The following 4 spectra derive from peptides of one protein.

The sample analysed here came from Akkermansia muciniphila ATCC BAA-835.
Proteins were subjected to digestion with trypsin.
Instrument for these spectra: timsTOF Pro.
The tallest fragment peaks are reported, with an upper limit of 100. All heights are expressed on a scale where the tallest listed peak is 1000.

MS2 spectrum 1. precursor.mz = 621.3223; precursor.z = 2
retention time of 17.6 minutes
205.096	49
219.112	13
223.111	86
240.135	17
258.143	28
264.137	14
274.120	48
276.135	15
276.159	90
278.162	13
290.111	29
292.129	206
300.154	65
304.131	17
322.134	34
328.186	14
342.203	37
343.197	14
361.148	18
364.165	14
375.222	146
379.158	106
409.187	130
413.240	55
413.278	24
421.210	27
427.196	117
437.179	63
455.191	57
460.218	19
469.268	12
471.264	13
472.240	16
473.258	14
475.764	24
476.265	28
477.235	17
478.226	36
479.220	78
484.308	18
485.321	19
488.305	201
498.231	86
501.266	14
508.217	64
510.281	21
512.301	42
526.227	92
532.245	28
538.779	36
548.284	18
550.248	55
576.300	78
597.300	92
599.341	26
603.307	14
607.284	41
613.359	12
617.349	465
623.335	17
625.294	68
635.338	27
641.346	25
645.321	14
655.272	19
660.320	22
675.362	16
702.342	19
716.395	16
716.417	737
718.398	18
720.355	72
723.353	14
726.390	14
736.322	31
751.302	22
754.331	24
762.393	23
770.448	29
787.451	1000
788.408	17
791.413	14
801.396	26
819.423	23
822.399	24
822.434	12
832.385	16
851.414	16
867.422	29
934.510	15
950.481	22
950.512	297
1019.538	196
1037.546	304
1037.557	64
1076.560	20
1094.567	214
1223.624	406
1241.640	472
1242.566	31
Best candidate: FGSYAVELVEK
Probability correct: 99%
Other contenders: none found
Identified fragments:
276.16: y2+
375.22: y3+
488.31: y4+
617.35: y5+
716.42: y6+
787.45: y7+
950.51: y8+
475.76: y8++
1037.56: y9+
1094.57: y10+
205.10: b2+
292.13: b3+
455.19: b4+
526.23: b5+
625.29: b6+
754.33: b7+
867.42: b8+
258.14: y2-H2O+
599.34: y5-H2O+
1019.54: y9-H2O+
1076.56: y10-H2O+
538.78: y10-H2O++
274.12: b3-H2O+
437.18: b4-H2O+
508.22: b5-H2O+
607.28: b6-H2O+
736.32: b7-H2O+
264.14: a3+
427.20: a4+
498.23: a5+
597.30: a6+
1241.64: prec+
300.15: internal AVE
342.20: internal VEL
379.16: internal GSYA
413.24: internal AVEL
476.27: y8++ iso1

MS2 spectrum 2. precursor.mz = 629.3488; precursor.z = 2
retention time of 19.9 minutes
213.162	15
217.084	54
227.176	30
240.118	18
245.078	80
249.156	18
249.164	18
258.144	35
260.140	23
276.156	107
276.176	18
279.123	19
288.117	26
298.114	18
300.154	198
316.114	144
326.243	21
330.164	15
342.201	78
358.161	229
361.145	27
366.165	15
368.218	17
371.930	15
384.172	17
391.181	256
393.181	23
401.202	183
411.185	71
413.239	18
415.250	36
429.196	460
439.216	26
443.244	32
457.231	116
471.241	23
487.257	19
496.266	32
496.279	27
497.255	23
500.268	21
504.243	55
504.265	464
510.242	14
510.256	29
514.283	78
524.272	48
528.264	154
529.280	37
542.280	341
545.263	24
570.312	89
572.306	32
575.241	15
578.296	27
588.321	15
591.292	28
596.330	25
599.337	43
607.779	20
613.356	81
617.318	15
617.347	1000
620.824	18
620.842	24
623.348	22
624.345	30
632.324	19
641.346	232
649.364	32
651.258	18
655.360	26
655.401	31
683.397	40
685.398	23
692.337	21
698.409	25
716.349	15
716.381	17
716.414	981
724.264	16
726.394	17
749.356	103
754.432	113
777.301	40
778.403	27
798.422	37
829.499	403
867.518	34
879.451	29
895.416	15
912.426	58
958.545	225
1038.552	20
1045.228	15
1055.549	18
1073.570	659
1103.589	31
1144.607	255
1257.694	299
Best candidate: LADELVLLDEK
Probability correct: 99%
Other contenders: none found
Identified fragments:
276.16: y2+
391.18: y3+
504.27: y4+
617.35: y5+
716.41: y6+
829.50: y7+
415.25: y7++
958.55: y8+
1073.57: y9+
1144.61: y10+
300.15: b3+
429.20: b4+
542.28: b5+
641.35: b6+
754.43: b7+
867.52: b8+
258.14: y2-H2O+
599.34: y5-H2O+
698.41: y6-H2O+
1055.55: y9-H2O+
411.19: b4-H2O+
524.27: b5-H2O+
401.20: a4+
514.28: a5+
613.36: a6+
620.84: prec-NH3++
1257.69: prec+
227.18: internal LL
245.08: internal DE
316.11: internal ADE
326.24: internal LVL
342.20: internal ELV
358.16: internal DEL
457.23: internal DELV
471.24: internal LLDE

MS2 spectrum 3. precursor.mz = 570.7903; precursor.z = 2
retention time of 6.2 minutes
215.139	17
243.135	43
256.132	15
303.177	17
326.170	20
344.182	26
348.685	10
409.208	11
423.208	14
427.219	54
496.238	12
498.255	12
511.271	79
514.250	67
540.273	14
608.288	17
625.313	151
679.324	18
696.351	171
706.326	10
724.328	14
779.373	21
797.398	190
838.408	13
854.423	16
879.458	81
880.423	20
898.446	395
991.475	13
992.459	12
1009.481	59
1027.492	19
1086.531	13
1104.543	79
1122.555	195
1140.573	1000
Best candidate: LETTANAHQR
Probability correct: 99%
Other contenders: none found
Identified fragments:
303.18: y2+
511.27: y4+
625.31: y5+
696.35: y6+
348.69: y6++
797.40: y7+
898.45: y8+
1027.49: y9+
514.25: y9++
243.14: b2+
344.18: b3+
838.41: b8+
423.21: y3-NH3+
608.29: y5-NH3+
679.32: y6-NH3+
880.42: y8-H2O+
1009.48: y9-H2O+
326.17: b3-H2O+
427.22: b4-H2O+
498.26: b5-H2O+
215.14: a2+
1140.57: prec+

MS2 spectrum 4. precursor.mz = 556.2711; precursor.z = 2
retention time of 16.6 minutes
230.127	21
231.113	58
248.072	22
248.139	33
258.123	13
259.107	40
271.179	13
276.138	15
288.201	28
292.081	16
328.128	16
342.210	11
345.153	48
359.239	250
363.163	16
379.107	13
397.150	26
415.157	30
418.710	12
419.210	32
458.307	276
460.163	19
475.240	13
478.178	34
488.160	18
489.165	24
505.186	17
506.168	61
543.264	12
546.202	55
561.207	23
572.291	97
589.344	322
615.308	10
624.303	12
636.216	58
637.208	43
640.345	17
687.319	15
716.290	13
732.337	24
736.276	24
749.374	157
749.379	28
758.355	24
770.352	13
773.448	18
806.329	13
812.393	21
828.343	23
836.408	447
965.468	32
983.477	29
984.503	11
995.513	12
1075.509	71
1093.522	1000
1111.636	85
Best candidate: QFSC(cam)MVALR
Probability correct: 99%
Other contenders: none found
Identified fragments:
288.20: y2+
359.24: y3+
458.31: y4+
589.34: y5+
749.38: y6+
836.41: y7+
418.71: y7++
983.48: y8+
276.14: b2+
363.16: b3+
271.18: y2-NH3+
342.21: y3-NH3+
965.47: y8-H2O+
258.12: b2-H2O+
259.11: b2-NH3+
345.15: b3-H2O+
505.19: b4-H2O+
506.17: b4-NH3+
636.22: b5-H2O+
637.21: b5-NH3+
736.28: b6-NH3+
806.33: b7-H2O+
248.14: a2+
379.11: internal SC(cam)M
478.18: internal SC(cam)MV

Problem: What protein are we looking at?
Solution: ATP-dependent 6-phosphofructokinase (pfkA, B2UL30).

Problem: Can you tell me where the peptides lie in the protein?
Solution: LETTANAHQR (167-176), LADELVLLDEK (240-250), FGSYAVELVEK (301-311), QFSCMVALR (313-321).

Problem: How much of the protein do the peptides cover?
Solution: The peptides cover 41 of the 359 residues, i.e. 11%.